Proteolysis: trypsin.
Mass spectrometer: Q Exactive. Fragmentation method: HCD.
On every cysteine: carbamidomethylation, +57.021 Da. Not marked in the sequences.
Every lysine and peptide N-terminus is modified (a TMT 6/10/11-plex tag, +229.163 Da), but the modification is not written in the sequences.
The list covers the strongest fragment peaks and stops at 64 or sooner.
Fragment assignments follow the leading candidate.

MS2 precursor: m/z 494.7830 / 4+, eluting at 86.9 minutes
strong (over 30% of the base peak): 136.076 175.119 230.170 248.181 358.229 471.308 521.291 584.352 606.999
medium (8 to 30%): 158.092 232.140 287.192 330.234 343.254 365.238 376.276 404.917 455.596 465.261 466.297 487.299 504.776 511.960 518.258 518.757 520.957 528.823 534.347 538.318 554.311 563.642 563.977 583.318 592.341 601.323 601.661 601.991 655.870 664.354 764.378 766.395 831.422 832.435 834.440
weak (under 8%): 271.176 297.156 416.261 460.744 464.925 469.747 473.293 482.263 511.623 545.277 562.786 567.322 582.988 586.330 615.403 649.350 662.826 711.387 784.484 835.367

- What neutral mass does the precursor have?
  1975.103 Da, calculated as (m/z − 1.00728) × 4.

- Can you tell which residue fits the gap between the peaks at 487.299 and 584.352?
  Difference 97.053, in line with proline (P) (residue mass 97.053).

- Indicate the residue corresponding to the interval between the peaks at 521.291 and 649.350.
  Gap: 128.059 | Match: glutamine (Q) | Residue mass: 128.059

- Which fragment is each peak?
  136.08,immonium Y
158.09,y(1)-NH3
175.12,y(1)
230.17,tag ion
271.18,y(2)-NH3
287.19,b(1)
297.16,int(PAQ)
330.23,a(2)
358.23,b(2)
404.92,y(8)(3+)
416.26,y(3)
460.74,b(6)(2+)
464.93,b(8)(3+)
471.31,y(6)(2+)
473.29,int(DK)
487.30,y(4)
518.26,b(7)(2+)
518.76,b(7)(2+) M+1
520.96,b(10)(3+)
521.29,b(3)
528.82,y(7)(2+)
563.64,b(11)(3+)
563.98,y(12)(3+)
567.32,y(5)-NH3
584.35,y(5)
649.35,b(4)
655.87,y(9)-NH3(2+)
764.38,b(5)

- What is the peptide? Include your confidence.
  {"GAYQDRDKPAQIR": 0.99}

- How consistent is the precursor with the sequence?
  The deviation from the calculated m/z of 494.7824 is +1.2 ppm.

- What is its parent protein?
  T-complex protein 1 subunit delta (CCT4, P50991), residues 22 to 34.

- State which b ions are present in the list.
  b1, b2, b3, b4, b5, b6, b7, b8, b10 and b11.